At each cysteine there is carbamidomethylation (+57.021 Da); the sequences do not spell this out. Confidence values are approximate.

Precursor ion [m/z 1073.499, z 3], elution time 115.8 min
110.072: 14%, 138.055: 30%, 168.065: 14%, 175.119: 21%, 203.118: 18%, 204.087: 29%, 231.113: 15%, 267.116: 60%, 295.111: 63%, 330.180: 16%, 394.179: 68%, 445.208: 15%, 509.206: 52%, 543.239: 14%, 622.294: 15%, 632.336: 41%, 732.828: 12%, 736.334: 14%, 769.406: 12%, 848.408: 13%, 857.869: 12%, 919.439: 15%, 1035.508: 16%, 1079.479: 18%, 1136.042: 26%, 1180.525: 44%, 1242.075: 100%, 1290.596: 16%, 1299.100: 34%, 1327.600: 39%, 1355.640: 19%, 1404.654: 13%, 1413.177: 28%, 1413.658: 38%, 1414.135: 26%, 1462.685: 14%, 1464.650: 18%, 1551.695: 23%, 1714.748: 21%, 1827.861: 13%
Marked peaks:
immonium H	110.072
y1+	175.119
b2-CH4SO+	231.113
a2+	267.116
b2+	295.111
b3-CH4SO+	330.180
b3+	394.179
b4-CH4SO+	445.208
b4+	509.206
int. PDSDK	543.239
b5+	622.294
y5+	632.336
y12++	732.828
b6+	736.334
y7+	848.408
y14++	857.869
y8+	919.439
y9+	1079.479
y19++	1136.042
y10+	1180.525
y21++	1242.075
y22-NH3++	1290.596
y22++	1299.100
y11+	1327.600
y23++	1355.640
y24-NH3++	1404.654
y24++	1413.177
y25++	1462.685
y12+	1464.650
y13+	1551.695
y14+	1714.748
Call: M[Oxidation]FVDLNPDSDKIIYSHFTCATDTENIR (very high, 99%)
PTMs: oxidation on M1
Chemical formula: C139H212N36O48S2
Cleavages seen: 16 of 26
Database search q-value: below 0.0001
Measured neutral mass: 3217.475 Da
Stretches of unproven order: M1-F2, P7-D8, S9-I13, T21-D22, T23-I26

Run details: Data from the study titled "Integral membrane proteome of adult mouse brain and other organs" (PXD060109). Sample from Mus musculus. Recorded for this sample: genotype: wild type; material: intestine; extract: integral membrane fraction (carbonate-extracted); time: adult. The proteins underwent trypsin digestion.